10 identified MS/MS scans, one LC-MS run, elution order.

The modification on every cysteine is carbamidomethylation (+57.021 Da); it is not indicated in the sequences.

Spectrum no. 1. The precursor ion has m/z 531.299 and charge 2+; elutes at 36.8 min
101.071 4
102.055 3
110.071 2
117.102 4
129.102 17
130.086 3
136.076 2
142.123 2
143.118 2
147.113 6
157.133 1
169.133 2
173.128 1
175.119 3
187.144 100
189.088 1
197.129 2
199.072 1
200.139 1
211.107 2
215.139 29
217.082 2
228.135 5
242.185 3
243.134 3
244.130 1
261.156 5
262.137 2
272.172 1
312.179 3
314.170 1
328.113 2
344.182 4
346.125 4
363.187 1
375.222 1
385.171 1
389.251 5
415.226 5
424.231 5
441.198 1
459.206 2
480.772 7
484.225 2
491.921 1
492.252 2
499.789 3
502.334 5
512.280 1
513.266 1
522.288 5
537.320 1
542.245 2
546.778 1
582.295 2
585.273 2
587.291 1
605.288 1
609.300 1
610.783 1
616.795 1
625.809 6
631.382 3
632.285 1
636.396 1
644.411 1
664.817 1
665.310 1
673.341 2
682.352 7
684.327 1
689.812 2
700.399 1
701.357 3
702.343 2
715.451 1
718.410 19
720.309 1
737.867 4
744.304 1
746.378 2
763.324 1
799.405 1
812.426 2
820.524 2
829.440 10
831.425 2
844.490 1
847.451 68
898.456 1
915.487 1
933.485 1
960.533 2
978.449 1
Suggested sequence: TIESELKNK
Confidence: 0.90
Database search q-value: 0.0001
What each peak is: 102.055 imm E | 129.102 y(1)-H2O | 130.086 y(1)-NH3 | 147.113 y(1) | 187.144 a(2) | 189.088 int(ES-CO) | 197.129 b(2)-H2O | 199.072 int(ES-H2O) | 215.139 b(2) | 217.082 int(ES) | 242.185 int(LK) | 243.134 int(IE) | 244.130 y(2)-NH3 | 261.156 y(2) | 328.113 int(ESE-H2O) | 344.182 b(3) | 346.125 int(ESE) | 389.251 y(3) | 415.226 y(7)-H2O++ | 424.231 y(7)++ | 459.206 int(IESE) | 480.772 y(8)++ | 502.334 y(4) | 522.288 prec-H2O++ | 542.245 b(5)-H2O | 631.382 y(5) | 673.341 b(6) | 700.399 y(6)-H2O | 718.410 y(6) | 829.440 y(7)-H2O | 847.451 y(7) | 898.456 b(8)-NH3 | 915.487 b(8) | 960.533 y(8)

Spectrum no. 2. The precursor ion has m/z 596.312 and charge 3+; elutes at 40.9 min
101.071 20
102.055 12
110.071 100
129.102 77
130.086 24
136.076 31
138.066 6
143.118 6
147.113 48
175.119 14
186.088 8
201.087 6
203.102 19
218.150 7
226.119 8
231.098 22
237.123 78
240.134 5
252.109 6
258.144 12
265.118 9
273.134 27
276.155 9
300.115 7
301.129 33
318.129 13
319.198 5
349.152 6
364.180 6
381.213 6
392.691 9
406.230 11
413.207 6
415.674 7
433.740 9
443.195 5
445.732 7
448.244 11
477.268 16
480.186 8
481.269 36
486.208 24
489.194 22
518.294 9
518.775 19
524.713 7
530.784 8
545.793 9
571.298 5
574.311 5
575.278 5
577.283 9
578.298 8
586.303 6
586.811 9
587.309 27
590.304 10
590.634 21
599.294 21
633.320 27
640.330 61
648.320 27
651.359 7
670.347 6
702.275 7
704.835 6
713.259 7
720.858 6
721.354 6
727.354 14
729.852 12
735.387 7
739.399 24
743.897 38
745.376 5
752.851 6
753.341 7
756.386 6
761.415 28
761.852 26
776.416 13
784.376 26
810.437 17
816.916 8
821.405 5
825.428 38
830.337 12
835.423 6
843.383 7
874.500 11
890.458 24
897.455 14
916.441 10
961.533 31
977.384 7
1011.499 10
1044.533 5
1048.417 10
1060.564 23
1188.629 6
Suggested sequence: HYGQLQGLNKAETAEK
Confidence: 0.90
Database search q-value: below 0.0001
What each peak is: 101.071 imm Q | 102.055 imm E | 110.071 imm H | 129.102 y(1)-H2O | 130.086 y(1)-NH3 | 136.076 imm Y | 147.113 y(1) | 186.088 int(GQ) | 201.087 int(AE) | 203.102 int(ET-CO) | 231.098 int(ET) | 258.144 y(2)-H2O | 273.134 a(2) | 276.155 y(2) | 301.129 b(2) | 349.152 int(YGQ) | 364.180 b(6)++ | 392.691 b(7)++ | 445.732 y(8)++ | 448.244 y(4) | 486.208 b(4) | 530.784 y(10)++ | 571.298 a(5) | 577.283 y(5) | 586.303 y(11)-NH3++ | 590.304 prec-H2O+++ | 590.634 prec-NH3+++ | 599.294 b(5) | 648.320 y(6) | 651.359 y(12)++ | 670.347 b(12)++ | 720.858 b(13)++ | 721.354 b(13)++ M+1 | 727.354 b(6) | 735.387 y(14)-NH3++ | 743.897 y(14)++ | 756.386 b(14)++ | 776.416 y(7) | 784.376 b(7) | 816.916 y(15)-NH3++ | 825.428 y(15)++ | 890.458 y(8) | 897.455 b(8) | 1011.499 b(9) | 1060.564 y(10) | 1188.629 y(11)
Probably co-isolated: TYGGHGEQM[+15.9949]AVYASTAK (3+, m/z 596.27): 218.150 y(2) | 265.118 b(2) | 319.198 y(3) | 406.230 y(4) | 477.268 y(5) | 640.330 y(6) | 739.399 y(7) | 810.437 y(8) | 977.384 b(9) | 1048.417 b(10)

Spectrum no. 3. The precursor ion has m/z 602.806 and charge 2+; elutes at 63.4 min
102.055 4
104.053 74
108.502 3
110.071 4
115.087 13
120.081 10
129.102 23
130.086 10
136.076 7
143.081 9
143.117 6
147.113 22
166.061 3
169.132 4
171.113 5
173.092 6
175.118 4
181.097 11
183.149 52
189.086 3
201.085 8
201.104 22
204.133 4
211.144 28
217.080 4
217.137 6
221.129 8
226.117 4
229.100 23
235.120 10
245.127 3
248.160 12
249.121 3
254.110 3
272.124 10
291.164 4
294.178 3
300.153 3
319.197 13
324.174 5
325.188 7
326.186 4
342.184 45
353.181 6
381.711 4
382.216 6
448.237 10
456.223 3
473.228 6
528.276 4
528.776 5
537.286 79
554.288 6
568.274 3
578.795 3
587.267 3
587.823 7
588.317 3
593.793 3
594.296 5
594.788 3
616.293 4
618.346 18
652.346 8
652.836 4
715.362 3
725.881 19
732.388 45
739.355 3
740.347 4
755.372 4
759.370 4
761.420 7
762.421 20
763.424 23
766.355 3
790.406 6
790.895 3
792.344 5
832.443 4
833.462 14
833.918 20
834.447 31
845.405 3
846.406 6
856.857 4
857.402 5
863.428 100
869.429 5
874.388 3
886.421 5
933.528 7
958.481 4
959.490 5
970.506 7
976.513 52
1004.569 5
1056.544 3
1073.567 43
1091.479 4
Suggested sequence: MPIMNGLEATK
Confidence: 0.99
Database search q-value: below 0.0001
What each peak is: 102.055 imm E | 104.053 imm M | 129.102 y(1)-H2O | 130.086 y(1)-NH3 | 143.117 int(GL-CO) | 147.113 y(1) | 171.113 int(GL) | 173.092 int(AT) | 183.149 int(PI-CO) | 201.085 int(EA) | 201.104 a(2) | 211.144 int(PI) | 229.100 b(2) | 248.160 y(2) | 300.153 int(GLE) | 319.197 y(3) | 324.174 b(3)-H2O | 342.184 b(3) | 448.237 y(4) | 473.228 b(4) | 528.276 y(10)-H2O++ | 528.776 y(10)-NH3++ | 537.286 y(10)++ | 587.267 b(5) | 594.296 prec-NH3++ | 618.346 y(6) | 715.362 y(7)-NH3 | 732.388 y(7) | 740.347 b(7)-NH3 | 846.406 y(8)-NH3 | 863.428 y(8) | 886.421 b(8) | 959.490 y(9)-NH3 | 976.513 y(9) | 1056.544 y(10)-NH3 | 1073.567 y(10)

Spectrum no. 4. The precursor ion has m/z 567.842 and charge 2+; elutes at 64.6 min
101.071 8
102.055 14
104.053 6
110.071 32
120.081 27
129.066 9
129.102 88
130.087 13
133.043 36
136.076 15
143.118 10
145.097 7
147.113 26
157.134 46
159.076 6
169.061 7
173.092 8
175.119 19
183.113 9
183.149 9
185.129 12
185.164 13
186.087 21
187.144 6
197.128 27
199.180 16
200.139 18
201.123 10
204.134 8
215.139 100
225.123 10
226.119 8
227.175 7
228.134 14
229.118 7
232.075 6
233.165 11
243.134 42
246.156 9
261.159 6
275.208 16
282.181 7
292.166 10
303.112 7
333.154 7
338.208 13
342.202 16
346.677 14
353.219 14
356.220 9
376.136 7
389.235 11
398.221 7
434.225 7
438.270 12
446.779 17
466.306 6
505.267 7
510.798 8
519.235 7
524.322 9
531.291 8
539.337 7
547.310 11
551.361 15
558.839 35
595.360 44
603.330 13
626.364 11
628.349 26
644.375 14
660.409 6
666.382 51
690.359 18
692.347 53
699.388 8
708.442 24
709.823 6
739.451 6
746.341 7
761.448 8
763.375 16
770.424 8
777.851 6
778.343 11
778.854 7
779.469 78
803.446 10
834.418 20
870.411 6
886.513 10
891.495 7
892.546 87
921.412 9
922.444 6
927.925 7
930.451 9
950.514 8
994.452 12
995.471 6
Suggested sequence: EIILDLYKK
Confidence: 0.99
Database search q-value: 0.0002
What each peak is: 102.055 a(1) | 129.102 y(1)-H2O | 130.087 y(1)-NH3 | 136.076 imm Y | 147.113 y(1) | 215.139 a(2) | 225.123 b(2)-H2O | 243.134 b(2) | 275.208 y(2) | 338.208 b(3)-H2O | 342.202 int(ILD) | 356.220 b(3) | 438.270 y(3) | 446.779 y(7)++ | 505.267 int(LDLY) | 551.361 y(4) | 558.839 prec-H2O++ | 666.382 y(5) | 761.448 y(6)-H2O | 779.469 y(6) | 892.546 y(7)
Probably co-isolated: NKPIAAICAAPM[+15.9949]MLGK (3+, m/z 567.97): 204.134 y(2) | 524.322 b(5) | 595.360 b(6) | 692.347 y(6) | 708.442 b(7) | 834.418 y(8) | 994.452 y(9)

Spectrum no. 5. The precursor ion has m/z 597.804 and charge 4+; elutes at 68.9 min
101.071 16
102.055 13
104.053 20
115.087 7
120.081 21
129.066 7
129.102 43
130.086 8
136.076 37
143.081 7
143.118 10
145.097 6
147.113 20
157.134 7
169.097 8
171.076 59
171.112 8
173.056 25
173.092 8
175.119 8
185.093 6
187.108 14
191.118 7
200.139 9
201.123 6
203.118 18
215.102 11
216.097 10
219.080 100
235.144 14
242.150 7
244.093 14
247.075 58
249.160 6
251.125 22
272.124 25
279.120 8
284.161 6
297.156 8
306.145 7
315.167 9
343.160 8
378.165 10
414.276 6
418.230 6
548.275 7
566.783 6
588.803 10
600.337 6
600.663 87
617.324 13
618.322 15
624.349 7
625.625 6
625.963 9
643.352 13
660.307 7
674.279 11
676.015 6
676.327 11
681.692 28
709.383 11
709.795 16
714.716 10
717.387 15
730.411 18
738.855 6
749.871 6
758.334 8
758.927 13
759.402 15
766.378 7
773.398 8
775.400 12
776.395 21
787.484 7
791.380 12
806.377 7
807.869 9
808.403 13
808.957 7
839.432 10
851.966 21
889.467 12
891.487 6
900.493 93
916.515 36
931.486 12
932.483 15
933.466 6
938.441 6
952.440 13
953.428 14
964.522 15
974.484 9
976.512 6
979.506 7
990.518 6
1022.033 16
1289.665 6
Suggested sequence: DMVDGAPSVVKEGLAKDEAESLK
Confidence: 0.99
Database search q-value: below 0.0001
What each peak is: 102.055 imm E | 104.053 imm M | 129.102 y(1)-H2O | 130.086 y(1)-NH3 | 147.113 y(1) | 219.080 a(2) | 242.150 int(GLA) | 244.093 int(DGA) | 247.075 b(2) | 272.124 int(VDG) | 284.161 int(PSV) | 297.156 int(KEG-H2O) | 315.167 int(KEG) | 343.160 int(VDGA) | 600.663 y(17)+++ | 624.349 y(18)+++ | 643.352 y(19)+++ | 681.692 y(20)+++ | 709.383 y(13)++ | 714.716 y(21)+++ | 758.927 y(14)++ | 791.380 y(7) | 851.966 y(16)++ | 891.487 y(17)-H2O++ | 900.493 y(17)++ | 953.428 b(10)-H2O | 964.522 y(19)++ | 990.518 y(9) | 1022.033 y(20)++ | 1289.665 y(12)
Probably co-isolated: VYDVVISDGAR (2+, m/z 597.31): 175.119 y(1) | 378.165 b(3) | 618.322 y(6) | 717.387 y(7) | 931.486 y(9)

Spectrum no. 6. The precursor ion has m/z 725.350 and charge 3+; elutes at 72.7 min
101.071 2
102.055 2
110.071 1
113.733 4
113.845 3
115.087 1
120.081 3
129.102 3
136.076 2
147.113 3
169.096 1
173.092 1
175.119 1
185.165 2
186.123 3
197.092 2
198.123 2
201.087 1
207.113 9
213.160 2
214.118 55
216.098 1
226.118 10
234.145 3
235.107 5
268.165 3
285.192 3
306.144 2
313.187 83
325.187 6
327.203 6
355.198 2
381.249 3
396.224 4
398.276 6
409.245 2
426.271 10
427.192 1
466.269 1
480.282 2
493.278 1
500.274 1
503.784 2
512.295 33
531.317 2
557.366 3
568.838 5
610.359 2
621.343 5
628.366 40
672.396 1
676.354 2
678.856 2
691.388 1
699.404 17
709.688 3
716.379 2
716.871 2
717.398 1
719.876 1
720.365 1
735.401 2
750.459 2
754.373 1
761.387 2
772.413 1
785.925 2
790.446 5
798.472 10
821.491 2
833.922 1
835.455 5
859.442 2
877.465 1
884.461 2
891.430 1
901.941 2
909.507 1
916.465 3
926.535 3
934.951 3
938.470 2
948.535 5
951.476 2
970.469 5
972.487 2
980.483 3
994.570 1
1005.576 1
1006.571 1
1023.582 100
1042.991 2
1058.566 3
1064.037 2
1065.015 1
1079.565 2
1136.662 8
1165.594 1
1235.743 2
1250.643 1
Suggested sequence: SFASDNNSGVHPLVM[+15.9949]EALNR
Confidence: 0.90
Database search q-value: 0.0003
What each peak is: 102.055 imm E | 110.071 imm H | 120.081 imm F | 175.119 y(1) | 207.113 a(2) | 235.107 b(2) | 306.144 b(3) | 676.354 y(12)++ | 719.876 y(13)++ | 833.922 y(15)++ | 891.430 y(16)++ | 934.951 y(17)++ | 938.470 y(18)-CH4SO++ | 970.469 y(18)++ | 994.570 y(9)-CH4SO | 1058.566 y(9)
Probably co-isolated: VNVLPQVAPPTVSK (2+, m/z 724.93): 147.113 y(1) | 214.118 b(2) | 234.145 y(2) | 313.187 b(3) | 426.271 b(4) | 628.366 y(6) | 699.404 y(7) | 798.472 y(8) | 821.491 b(8) | 926.535 y(9) | 1023.582 y(10) | 1136.662 y(11)

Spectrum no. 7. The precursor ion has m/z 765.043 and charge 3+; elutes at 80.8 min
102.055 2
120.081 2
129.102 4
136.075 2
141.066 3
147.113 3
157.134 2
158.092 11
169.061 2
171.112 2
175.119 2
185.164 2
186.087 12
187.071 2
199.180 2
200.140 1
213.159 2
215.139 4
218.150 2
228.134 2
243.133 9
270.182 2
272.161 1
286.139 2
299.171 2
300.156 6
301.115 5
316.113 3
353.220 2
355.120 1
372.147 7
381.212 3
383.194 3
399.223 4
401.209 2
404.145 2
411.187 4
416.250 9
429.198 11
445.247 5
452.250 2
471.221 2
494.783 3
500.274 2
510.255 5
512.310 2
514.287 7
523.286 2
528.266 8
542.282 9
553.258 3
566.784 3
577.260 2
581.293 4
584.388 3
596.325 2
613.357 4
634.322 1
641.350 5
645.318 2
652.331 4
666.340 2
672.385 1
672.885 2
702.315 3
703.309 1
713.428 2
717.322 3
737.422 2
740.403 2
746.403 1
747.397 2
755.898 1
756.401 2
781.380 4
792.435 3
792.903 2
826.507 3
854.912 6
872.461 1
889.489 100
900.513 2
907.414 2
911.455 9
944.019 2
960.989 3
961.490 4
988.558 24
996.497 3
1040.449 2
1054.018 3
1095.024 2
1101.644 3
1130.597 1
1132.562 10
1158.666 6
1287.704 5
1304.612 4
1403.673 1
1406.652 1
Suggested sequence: NADAVLFSAVGDPKFDNDPTAK via the M+1 peak
Confidence: 0.90
What each peak is: 120.081 imm F | 129.102 y(1)-H2O | 147.113 y(1) | 158.092 a(2) | 169.061 b(2)-NH3 | 186.087 b(2) | 200.140 y(2)-H2O | 218.150 y(2) | 228.134 int(AVG) | 286.139 int(DAV) | 301.115 b(3) | 355.120 b(4)-NH3 | 372.147 b(4) | 399.223 y(4)-NH3 | 416.250 y(4) | 471.221 b(5) | 566.784 y(10)++ | 645.318 y(6) | 717.322 int(PKFDND) | 781.380 y(15)++ | 854.912 y(16)++ | 907.414 y(8) | 911.455 y(17)++ | 960.989 y(18)++ | 961.490 y(18)++ M+1 | 996.497 y(19)++ | 1054.018 y(20)++ | 1132.562 y(10) | 1304.612 y(12) | 1403.673 y(13)

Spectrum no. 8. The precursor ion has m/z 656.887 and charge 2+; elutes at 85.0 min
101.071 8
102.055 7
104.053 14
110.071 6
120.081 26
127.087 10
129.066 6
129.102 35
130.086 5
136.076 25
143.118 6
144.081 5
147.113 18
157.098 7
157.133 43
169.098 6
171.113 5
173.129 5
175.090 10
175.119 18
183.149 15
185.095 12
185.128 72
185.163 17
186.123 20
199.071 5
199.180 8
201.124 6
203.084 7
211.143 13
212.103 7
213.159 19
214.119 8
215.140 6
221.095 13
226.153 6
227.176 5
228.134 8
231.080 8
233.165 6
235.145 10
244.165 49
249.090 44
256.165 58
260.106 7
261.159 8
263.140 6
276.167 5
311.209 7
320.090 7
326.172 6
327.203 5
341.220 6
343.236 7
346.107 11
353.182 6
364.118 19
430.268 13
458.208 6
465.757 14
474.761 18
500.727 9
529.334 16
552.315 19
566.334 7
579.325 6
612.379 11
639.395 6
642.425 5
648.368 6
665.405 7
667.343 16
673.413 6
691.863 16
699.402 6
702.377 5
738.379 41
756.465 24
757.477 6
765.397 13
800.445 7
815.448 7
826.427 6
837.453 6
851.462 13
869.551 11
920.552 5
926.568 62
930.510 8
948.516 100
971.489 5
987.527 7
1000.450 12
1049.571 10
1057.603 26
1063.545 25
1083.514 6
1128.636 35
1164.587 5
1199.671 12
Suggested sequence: LAAMGLNIVSVPK
Confidence: 0.99
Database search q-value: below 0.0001
What each peak is: 104.053 imm M | 129.102 y(1)-H2O | 130.086 y(1)-NH3 | 147.113 y(1) | 157.133 a(2) | 185.128 b(2) | 226.153 y(2)-H2O | 244.165 y(2) | 256.165 b(3) | 260.106 int(AMG) | 327.203 int(NIV) | 341.220 int(LNI) | 343.236 y(3) | 430.268 y(4) | 529.334 y(5) | 642.425 y(6) | 648.368 prec-NH3++ | 756.465 y(7) | 869.551 y(8) | 926.568 y(9) | 1057.603 y(10) | 1128.636 y(11) | 1199.671 y(12)
Probably co-isolated: M[+15.9949]TDPIADYLTR (2+, m/z 656.32): 175.119 y(1) | 249.090 b(2) | 276.167 y(2) | 364.118 b(3) | 552.315 y(4) | 667.343 y(5) | 738.379 y(6) | 851.462 y(7) | 948.516 y(8) | 1063.545 y(9) | 1164.587 y(10)

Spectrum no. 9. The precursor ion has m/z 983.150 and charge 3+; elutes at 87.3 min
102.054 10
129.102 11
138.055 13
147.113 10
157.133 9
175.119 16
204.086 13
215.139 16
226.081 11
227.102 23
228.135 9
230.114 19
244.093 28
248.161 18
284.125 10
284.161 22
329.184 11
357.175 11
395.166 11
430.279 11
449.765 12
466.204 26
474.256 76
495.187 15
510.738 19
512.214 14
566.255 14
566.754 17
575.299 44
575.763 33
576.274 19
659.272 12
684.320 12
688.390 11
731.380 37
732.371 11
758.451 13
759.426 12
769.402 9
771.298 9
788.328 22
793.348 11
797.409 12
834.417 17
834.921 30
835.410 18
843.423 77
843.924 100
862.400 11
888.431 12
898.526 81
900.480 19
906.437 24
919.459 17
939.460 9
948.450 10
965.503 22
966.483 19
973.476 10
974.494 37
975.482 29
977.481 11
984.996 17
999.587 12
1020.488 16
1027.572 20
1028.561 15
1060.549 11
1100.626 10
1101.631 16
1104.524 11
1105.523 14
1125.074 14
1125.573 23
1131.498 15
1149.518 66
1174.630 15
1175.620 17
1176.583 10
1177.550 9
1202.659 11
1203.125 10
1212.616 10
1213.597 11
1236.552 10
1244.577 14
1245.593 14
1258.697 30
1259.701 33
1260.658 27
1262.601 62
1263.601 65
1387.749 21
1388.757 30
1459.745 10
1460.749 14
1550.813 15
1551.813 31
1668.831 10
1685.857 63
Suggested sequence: EHQAPETLNEIPEGNNFEPLLTPETK
Confidence: 0.99
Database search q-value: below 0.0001
What each peak is: 102.054 a(1) | 129.102 y(1)-H2O | 147.113 y(1) | 248.161 y(2) | 284.125 int(PEG) | 329.184 int(TLN) | 357.175 int(LNE) | 395.166 b(3) | 449.765 y(8)++ | 466.204 b(4) | 474.256 y(4) | 510.738 b(9)++ | 512.214 int(PEGNN) | 566.255 b(10)-H2O++ | 566.754 b(10)-NH3++ | 575.299 y(5) | 684.320 int(PETLNE) | 688.390 y(6) | 793.348 b(7) | 834.417 y(15)-H2O++ | 834.921 y(15)-NH3++ | 843.423 y(15)++ | 843.924 y(15)++ M+1 | 888.431 b(8)-H2O | 898.526 y(8) | 906.437 b(8) | 977.481 prec-NH3+++ | 1020.488 b(9) | 1027.572 y(9) | 1131.498 b(10)-H2O | 1149.518 b(10) | 1174.630 y(10) | 1244.577 b(11)-H2O | 1245.593 b(11)-NH3 | 1262.601 b(11) | 1263.601 b(11) M+1 | 1459.745 y(13) | 1460.749 y(13) M+1 | 1668.831 y(15)-NH3 | 1685.857 y(15)

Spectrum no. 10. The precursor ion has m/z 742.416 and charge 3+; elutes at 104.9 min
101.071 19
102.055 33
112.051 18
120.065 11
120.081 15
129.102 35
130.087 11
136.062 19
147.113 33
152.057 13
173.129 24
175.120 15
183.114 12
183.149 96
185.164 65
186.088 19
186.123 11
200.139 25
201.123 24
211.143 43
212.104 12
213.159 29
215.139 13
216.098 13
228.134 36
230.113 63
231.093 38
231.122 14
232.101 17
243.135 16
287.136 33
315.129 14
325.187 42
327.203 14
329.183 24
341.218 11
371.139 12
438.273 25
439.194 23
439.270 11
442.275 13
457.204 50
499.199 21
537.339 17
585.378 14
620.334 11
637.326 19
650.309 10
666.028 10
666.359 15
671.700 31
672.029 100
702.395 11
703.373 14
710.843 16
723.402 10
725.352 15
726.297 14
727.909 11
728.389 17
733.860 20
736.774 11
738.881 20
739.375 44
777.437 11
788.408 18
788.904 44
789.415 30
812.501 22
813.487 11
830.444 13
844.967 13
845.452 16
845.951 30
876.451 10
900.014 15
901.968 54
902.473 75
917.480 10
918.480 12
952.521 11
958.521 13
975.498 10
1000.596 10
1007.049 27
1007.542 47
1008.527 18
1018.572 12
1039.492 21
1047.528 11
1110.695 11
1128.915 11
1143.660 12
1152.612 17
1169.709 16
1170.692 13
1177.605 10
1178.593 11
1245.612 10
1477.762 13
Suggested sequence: LVPINLVADICGNGKNVTTVK
Confidence: 0.90
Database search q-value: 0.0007
What each peak is: 129.102 y(1)-H2O | 130.087 y(1)-NH3 | 147.113 y(1) | 185.164 a(2) | 213.159 b(2) | 537.339 b(5) | 637.326 y(12)-NH3++ | 671.700 y(19)+++ | 738.881 y(14)++ | 788.408 y(15)++ | 844.967 y(16)++ | 901.968 y(17)++ | 902.473 y(17)++ M+1 | 958.521 y(18)++ | 1007.049 y(19)++ | 1007.542 y(19)++ M+1 | 1177.605 y(11)

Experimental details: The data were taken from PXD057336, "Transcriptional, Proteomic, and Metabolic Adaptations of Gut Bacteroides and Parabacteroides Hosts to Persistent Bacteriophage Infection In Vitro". Cleaved with trypsin. Mass spectrometer: Orbitrap Exploris 480. Fragmentation method: HCD.